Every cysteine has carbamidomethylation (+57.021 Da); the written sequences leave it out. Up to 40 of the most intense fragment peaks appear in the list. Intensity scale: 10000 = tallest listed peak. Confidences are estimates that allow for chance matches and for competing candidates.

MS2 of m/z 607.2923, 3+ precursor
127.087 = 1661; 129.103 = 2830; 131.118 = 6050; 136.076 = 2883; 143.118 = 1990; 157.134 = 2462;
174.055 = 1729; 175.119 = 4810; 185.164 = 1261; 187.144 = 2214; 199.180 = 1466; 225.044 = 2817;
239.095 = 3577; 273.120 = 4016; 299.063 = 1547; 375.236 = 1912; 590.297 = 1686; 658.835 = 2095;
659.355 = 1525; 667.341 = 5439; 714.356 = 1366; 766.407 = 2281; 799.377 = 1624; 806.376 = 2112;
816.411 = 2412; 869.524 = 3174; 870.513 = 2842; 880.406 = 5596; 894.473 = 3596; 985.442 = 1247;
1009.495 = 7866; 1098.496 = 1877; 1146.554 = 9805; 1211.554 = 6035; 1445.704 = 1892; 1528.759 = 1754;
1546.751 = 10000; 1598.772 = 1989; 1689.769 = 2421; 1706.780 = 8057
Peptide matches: {"LCTEGLHDQVYETVR": 0.99}
Modified residues: only the fixed ones
Intensity explained: 49%
Bond coverage: 11 of 14
Source protein: Fatty acid metabolism regulator protein (fadR, A0A427KQT8)
Position in protein: 199-213
Taxon: Enterobacter cloacae
Measured neutral mass: 1818.855 Da
Residues the ladder does not order: G5-L6, Y11-E12, T13-V14
Identified fragments:
mz,ion
136.076,immonium Y
175.119,y1
375.236,y3
658.835,y11 2+
667.341,y5
714.356,y12-H2O 2+
766.407,y6
894.473,y7
1009.495,y8
1146.554,y9
1445.704,y12
1546.751,y13
1689.769,y14-NH3
1706.780,y14

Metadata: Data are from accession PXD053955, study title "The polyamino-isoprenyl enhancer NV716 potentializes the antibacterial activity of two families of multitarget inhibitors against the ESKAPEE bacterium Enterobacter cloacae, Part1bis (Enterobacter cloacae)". Sample: Enterobacter cloacae. Sample conditions: strain: ATCC 23355; material: cell lysate; extract: streptavidin enrichment of click-labelled proteins. Proteolytic enzyme: trypsin. The mass spectrometer used for acquisition was Q Exactive Plus. Processing: isotope clusters collapsed and converted to charge 1; other peaks left as measured.